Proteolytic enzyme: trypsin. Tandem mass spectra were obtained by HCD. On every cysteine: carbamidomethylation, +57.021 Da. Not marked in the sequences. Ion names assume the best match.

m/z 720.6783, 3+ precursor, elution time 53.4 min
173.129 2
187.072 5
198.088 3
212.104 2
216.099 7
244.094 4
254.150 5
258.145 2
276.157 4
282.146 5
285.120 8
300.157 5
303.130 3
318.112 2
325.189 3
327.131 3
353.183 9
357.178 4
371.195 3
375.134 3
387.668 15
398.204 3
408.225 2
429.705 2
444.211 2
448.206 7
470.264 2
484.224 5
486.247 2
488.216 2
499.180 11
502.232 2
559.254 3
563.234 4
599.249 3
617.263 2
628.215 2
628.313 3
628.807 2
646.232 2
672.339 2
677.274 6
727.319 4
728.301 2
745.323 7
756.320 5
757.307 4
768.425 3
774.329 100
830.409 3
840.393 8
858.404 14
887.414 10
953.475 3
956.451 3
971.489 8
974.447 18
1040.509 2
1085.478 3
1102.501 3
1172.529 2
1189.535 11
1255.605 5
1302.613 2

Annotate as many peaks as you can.
187.072 [b2], 198.088 [internal-SQ-H2O], 212.104 [internal-PN], 216.099 [internal-SQ], 244.094 [internal-DQ], 258.145 [y2-H2O], 276.157 [y2], 282.146 [b3-H2O], 285.120 [internal-SQS-H2O], 300.157 [b3], 303.130 [internal-SQS], 318.112 [internal-AMD], 325.189 [internal-LPN], 327.131 [internal-PND], 353.183 [b4-H2O], 357.178 [internal-DQL], 371.195 [b4], 375.134 [internal-MDQ], 387.668 [y7++], 444.211 [y8++], 448.206 [y4], 470.264 [internal-DQLL], 484.224 [b5-H2O], 488.216 [internal-MDQL], 499.180 [internal-PNDGD], 502.232 [b5], 563.234 [y5], 599.249 [b6-H2O], 617.263 [b6], 677.274 [y6], 727.319 [b7-H2O], 728.301 [b7-NH3], 745.323 [b7], 756.320 [y7-H2O], 757.307 [y7-NH3], 774.329 [y7], 830.409 [a8], 840.393 [b8-H2O], 858.404 [b8], 887.414 [y8], 953.475 [b9-H2O], 971.489 [b9], 974.447 [y9], 1040.509 [b10-H2O], 1085.478 [y10-NH3], 1102.501 [y10], 1189.535 [y11], 1255.605 [b12-H2O], 1302.613 [y12]

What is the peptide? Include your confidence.
EGIAMDQLLSQSLPNDGDEK - 99%

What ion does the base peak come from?
The ion observed at m/z 774.329 is y7. It represents the last 7 residues (PNDGDEK), charge 1+.